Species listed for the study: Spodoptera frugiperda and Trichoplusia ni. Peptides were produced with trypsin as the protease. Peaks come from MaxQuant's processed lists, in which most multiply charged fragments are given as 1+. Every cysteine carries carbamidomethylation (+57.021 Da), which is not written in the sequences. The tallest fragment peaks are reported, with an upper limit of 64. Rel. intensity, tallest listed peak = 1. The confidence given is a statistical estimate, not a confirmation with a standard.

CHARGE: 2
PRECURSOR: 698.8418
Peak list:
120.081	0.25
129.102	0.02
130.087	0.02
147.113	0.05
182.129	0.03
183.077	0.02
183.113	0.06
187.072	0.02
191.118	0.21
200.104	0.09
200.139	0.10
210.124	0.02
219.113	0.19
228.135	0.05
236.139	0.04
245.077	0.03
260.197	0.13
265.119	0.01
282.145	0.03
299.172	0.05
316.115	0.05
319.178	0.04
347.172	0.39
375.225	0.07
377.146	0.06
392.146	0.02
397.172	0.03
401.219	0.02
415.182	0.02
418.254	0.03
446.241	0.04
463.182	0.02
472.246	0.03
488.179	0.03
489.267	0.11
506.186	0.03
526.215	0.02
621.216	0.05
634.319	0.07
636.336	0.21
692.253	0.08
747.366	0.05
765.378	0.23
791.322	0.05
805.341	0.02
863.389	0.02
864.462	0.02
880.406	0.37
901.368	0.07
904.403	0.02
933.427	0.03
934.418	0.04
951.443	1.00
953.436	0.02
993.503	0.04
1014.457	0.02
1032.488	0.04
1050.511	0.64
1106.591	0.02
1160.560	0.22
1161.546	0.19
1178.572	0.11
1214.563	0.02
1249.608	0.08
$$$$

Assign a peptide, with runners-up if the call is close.
- FAQVADEFNDLK: 0.99

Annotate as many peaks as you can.
m/z 120.08: immonium F
m/z 129.10: y1-H2O+
m/z 130.09: y1-NH3+
m/z 147.11: y1+
m/z 187.07: internal-AD
m/z 191.12: a2+
m/z 200.10: internal-AQ
m/z 200.14: internal-QV-CO
m/z 219.11: b2+
m/z 228.14: internal-QV
m/z 245.08: internal-DE
m/z 260.20: y2+
m/z 299.17: internal-AQV
m/z 316.12: internal-ADE
m/z 319.18: a3+
m/z 347.17: b3+
m/z 375.23: y3+
m/z 377.15: internal-FND
m/z 392.15: internal-DEF
m/z 415.18: internal-VADE
m/z 446.24: b4+
m/z 463.18: internal-ADEF
m/z 472.25: y4-NH3+
m/z 489.27: y4+
m/z 506.19: internal-DEFN
m/z 636.34: y5+
m/z 747.37: y6-H2O+
m/z 765.38: y6+
m/z 880.41: y7+
m/z 933.43: y8-H2O+
m/z 934.42: y8-NH3+
m/z 951.44: y8+
m/z 1050.51: y9+
m/z 1160.56: y10-H2O+
m/z 1161.55: y10-NH3+
m/z 1178.57: y10+
m/z 1249.61: y11+